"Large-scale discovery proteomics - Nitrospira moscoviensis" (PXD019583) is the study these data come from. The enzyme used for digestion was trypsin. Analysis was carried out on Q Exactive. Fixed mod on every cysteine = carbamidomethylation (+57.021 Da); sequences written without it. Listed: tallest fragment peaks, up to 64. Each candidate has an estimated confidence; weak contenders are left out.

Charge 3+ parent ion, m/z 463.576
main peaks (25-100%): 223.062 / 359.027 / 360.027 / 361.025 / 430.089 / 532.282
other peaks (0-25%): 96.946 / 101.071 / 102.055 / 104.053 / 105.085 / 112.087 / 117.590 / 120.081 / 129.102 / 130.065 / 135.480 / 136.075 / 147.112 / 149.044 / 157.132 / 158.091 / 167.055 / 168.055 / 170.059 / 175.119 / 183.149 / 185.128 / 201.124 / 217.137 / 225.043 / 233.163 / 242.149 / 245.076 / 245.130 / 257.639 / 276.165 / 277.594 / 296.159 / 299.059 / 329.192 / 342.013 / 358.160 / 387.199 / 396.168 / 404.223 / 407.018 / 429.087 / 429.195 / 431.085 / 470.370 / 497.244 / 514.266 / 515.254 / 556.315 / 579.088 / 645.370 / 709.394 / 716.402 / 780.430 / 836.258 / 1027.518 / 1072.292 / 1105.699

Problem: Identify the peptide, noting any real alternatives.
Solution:
1. MIDELAALQQTR | 99%

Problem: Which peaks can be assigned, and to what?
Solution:
- y1, 175.119
- y2, 276.165
- y3, 404.223
- y4, 532.282
- y5, 645.370
- y6, 716.402
- b2, 245.130
- y1-NH3, 158.091
- y3-NH3, 387.199
- y4-H2O, 514.266
- y4-NH3, 515.254
- y4-H2O++, 257.639
- a2, 217.137
- int IDE, 358.160
- int DELA, 429.195
- Q immonium, 101.071
- E immonium, 102.055
- M immonium, 104.053
- R-NH3 immonium, 112.087

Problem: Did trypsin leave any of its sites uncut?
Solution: No.

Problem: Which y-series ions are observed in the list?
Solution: y1, y2, y3, y4, y5 and y6.

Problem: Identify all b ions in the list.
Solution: b2.